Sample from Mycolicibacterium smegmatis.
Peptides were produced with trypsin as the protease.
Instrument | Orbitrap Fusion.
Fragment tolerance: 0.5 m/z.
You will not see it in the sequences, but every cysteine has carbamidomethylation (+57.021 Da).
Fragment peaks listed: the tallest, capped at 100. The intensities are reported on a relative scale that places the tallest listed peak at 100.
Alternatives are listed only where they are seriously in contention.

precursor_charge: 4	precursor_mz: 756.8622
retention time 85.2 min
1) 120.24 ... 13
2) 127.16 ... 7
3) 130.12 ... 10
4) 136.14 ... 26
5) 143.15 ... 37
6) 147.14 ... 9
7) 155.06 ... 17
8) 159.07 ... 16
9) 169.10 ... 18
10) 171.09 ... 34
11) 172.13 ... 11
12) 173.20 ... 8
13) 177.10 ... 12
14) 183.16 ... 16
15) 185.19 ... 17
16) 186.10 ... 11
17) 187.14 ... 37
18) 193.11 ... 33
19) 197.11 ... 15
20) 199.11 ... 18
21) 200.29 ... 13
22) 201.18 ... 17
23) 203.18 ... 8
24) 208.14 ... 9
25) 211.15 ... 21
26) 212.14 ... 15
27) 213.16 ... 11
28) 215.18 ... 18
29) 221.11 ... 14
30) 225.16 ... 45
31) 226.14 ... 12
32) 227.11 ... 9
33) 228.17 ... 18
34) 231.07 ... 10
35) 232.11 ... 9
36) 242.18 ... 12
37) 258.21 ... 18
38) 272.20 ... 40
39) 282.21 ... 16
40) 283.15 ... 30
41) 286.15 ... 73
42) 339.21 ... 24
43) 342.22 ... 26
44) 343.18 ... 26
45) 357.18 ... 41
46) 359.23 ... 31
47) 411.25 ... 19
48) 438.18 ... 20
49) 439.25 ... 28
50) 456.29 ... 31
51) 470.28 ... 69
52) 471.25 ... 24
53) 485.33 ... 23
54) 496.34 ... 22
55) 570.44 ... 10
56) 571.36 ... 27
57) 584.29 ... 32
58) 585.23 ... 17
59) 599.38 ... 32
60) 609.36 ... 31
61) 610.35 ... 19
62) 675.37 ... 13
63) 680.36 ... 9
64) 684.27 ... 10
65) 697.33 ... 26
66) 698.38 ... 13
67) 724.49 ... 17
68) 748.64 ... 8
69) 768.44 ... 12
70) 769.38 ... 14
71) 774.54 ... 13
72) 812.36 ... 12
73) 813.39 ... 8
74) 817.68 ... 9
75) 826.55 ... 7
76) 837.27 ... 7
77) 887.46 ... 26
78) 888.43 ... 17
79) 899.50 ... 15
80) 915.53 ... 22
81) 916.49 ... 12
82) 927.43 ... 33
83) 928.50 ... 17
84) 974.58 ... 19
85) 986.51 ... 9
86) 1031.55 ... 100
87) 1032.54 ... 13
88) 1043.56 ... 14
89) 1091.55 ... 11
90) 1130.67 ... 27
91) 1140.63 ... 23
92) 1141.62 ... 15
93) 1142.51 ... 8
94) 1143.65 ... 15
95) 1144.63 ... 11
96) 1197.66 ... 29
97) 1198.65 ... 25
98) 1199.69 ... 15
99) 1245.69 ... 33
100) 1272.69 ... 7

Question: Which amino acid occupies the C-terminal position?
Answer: Arginine [R].

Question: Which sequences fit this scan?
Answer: SHMEVLDDLNAAGFGNGVGPGVYDIHSPR
Certainty: firm, 99%

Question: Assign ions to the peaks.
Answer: 120.24 is imm F, 136.14 is imm Y, 197.11 is a2, 225.16 is b2, 272.20 is y2, 342.22 is y3-NH3, 359.23 is y3, 496.34 is y4, 584.29 is b5, 599.38 is y11++, 609.36 is y5, 697.33 is b6, 698.38 is b6 isotope, 724.49 is y6, 812.36 is b7, 887.46 is y7, 888.43 is y7 isotope, 927.43 is b8, 928.50 is b8 isotope, 986.51 is y8, 1043.56 is y9, 1140.63 is y10, 1141.62 is y10 isotope, 1197.66 is y11, 1198.65 is y11 isotope

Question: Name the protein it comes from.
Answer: 5-methyltetrahydropteroyltriglutamate--homocysteine methyltransferase (metE, A0R6Q9), residues 686 to 714.

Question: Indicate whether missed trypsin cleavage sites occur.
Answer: None present.

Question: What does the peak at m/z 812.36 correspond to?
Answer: The signal at m/z 812.36 corresponds to b7, namely the first 7 residues (SHMEVLD), charge 1+.

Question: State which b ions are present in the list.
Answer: b2, b5, b6, b7 and b8.